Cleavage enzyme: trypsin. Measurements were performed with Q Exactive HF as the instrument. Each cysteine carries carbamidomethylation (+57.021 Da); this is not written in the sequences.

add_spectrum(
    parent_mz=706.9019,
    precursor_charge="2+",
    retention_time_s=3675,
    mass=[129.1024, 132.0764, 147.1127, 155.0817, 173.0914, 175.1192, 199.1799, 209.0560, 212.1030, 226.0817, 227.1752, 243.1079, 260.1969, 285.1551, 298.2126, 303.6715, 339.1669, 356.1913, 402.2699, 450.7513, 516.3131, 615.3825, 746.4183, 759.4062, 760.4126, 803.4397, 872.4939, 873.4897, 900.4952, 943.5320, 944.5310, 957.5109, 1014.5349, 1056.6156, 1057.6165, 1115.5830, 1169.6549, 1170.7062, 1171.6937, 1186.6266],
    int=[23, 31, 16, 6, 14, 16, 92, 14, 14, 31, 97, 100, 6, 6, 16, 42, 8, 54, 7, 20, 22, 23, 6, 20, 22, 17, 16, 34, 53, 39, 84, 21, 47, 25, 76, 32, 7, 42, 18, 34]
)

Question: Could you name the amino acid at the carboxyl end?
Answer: Lysine, written K.

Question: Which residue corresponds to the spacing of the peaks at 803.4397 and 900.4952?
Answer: Peak-to-peak difference 97.0555; matches proline (P), residue mass 97.0528.

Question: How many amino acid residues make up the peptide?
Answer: The peptide has 15 residues.

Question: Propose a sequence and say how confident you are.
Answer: ILATGGPGMVNAALK, 99%

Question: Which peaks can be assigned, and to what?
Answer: 147.1127 is y1 | 260.1969 is y2 | 402.2699 is y4 | 516.3131 is y5 | 615.3825 is y6 | 746.4183 is y7 | 803.4397 is y8 | 900.4952 is y9 | 450.7513 is y9 2+ | 957.5109 is y10 | 1014.5349 is y11 | 1115.5830 is y12 | 1186.6266 is y13 | 227.1752 is b2 | 298.2126 is b3 | 129.1024 is y1-H2O | 199.1799 is a2 | 155.0817 is internal-GP | 173.0914 is internal-AT | 212.1030 is internal-GGP | 285.1551 is internal-VNA | 356.1913 is internal-VNAA

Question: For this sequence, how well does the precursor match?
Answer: Theoretical m/z = 706.9001, thus error = +2.5 ppm.

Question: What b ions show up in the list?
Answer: b2 and b3.

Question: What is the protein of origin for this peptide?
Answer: Aldehyde-alcohol dehydrogenase (adhE, A0AAX1K2M4), residues 201 to 215.

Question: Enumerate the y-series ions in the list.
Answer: y1, y2, y4, y5, y6, y7, y8, y9, y10, y11, y12 and y13.